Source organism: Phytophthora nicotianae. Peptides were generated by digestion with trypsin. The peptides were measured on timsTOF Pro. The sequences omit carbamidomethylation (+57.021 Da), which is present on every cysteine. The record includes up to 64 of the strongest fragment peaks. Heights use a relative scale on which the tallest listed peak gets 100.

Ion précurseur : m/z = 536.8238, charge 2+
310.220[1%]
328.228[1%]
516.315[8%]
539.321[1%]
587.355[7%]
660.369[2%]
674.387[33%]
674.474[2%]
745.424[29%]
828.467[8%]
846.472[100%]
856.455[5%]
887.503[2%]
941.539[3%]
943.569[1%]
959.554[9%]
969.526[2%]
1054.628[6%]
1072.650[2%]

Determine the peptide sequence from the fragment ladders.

For the precursor at m/z 536.8238 in charge state 2+, the neutral mass is 1071.633 Da.

Series: y; read from: C-terminus; start: water plus a proton (19.018):
y(n) 516.315: +497.297 = a stretch of undetermined residues
y(n) 587.355: +71.040 = A
y(n) 674.387: +87.032 = S
y(n) 745.424: +71.037 = A
y(n) 846.472: +101.048 = T
y(n) 959.554: +113.082 = L/I
From: last y ion; to: whole peptide (MH+); difference: 113.09 = L/I

These steps get as far as LLTASA[gap 497.297], leaving the gaps open. Any L could be I.

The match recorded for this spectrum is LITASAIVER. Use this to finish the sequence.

497.297 = IVER (calculated 497.296)
Its calculated mass is 1071.629 Da, and the precursor gives 1071.633.

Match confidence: confident, 99%
Peak assignments:
516.315,y(4)
587.355,y(5)
674.387,y(6)
745.424,y(7)
846.472,y(8)
959.554,y(9)
328.228,b(3)
828.467,y(8)-H2O
941.539,y(9)-H2O
539.321,b(6)-H2O